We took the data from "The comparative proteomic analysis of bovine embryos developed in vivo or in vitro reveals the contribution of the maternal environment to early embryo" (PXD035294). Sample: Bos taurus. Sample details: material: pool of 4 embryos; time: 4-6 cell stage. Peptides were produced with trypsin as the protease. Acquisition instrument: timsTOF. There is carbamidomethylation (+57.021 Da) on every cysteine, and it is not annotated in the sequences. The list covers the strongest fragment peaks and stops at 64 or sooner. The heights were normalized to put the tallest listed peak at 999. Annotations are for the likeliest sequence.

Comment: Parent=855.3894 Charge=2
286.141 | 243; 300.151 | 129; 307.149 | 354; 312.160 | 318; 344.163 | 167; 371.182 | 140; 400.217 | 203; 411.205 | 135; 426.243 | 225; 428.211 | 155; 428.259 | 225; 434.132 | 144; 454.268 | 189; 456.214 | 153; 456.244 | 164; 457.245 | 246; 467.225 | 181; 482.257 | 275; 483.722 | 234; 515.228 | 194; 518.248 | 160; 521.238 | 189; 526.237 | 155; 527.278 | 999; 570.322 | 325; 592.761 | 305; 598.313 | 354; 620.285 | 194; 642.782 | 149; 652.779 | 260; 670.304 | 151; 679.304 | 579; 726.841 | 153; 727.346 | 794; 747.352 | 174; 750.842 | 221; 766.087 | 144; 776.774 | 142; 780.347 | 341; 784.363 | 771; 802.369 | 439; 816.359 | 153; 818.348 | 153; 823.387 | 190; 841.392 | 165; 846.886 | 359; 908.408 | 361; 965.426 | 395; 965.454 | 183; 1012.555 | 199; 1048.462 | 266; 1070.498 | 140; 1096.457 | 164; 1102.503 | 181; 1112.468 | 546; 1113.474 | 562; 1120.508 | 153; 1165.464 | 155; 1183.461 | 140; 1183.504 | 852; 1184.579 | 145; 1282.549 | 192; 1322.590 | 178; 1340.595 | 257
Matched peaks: 527.278 b6; 1183.504 y11; 727.346 b8-H2O; 784.363 y15^2+; 679.304 y6; 1113.474 y10 13C; 1112.468 y10; 802.369 b9; 965.426 y9; 908.408 y8; 846.886 precursor-NH3^2+; 307.149 y2; 598.313 b7; 780.347 y7; 570.322 a7; 1048.462 y10-CH4SO; 286.141 int(DIG); 400.217 a5; 1282.549 y12; 823.387 precursor-CH4SO^2+; 521.238 y4; 1322.590 y13-NH3; 428.211 b5; 726.841 y14^2+; 670.304 y13^2+; 1070.498 b12-H2O
Proposed sequence: AADIGVAM[Oxidation]GQTGTDVCK - 99%
Monoisotopic mass: 1708.7760 Da
Precursor error: -6.9 ppm
Explained intensity: 59%
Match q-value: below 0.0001
Source protein: Calcium-transporting ATPase type 2C member 1 (ATP2C1, P57709)
Neutral mass: 1708.764 Da
Order not shown by the fragments: G12-T13, D14-V15, C16-K17